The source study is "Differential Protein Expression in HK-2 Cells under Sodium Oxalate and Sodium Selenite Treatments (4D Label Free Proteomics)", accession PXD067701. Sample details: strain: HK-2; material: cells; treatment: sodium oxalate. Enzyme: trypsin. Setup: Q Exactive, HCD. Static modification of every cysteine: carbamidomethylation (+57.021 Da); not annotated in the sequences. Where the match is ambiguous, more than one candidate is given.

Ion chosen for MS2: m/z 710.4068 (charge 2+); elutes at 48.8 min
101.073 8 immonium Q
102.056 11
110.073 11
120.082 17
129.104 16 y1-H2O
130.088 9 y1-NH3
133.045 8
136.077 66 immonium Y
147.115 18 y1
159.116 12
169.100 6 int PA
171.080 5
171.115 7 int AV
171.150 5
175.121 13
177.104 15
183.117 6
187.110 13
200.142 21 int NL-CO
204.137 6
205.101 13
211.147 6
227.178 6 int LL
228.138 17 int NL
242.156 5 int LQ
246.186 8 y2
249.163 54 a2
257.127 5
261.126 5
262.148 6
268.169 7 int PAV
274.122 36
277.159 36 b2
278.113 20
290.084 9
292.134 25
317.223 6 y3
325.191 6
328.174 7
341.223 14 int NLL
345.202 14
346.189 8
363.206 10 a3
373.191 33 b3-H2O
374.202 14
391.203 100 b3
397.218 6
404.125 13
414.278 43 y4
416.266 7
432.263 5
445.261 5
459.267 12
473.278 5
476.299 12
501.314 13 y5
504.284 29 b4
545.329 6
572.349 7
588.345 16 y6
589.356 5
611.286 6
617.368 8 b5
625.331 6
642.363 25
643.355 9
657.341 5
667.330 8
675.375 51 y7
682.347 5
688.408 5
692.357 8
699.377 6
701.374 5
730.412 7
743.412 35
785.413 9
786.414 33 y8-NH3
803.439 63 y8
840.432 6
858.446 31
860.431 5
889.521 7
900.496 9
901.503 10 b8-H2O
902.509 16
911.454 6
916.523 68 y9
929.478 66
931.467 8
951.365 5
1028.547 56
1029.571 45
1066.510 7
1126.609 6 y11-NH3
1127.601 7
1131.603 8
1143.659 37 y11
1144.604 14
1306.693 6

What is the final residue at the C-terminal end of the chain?
K (lysine).

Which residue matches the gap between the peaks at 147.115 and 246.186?
The match is valine (V): gap 99.071, residue mass 99.068.

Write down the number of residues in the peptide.
13 residues long.

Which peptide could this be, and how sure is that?
IYNLLQSSSPAVK (99%)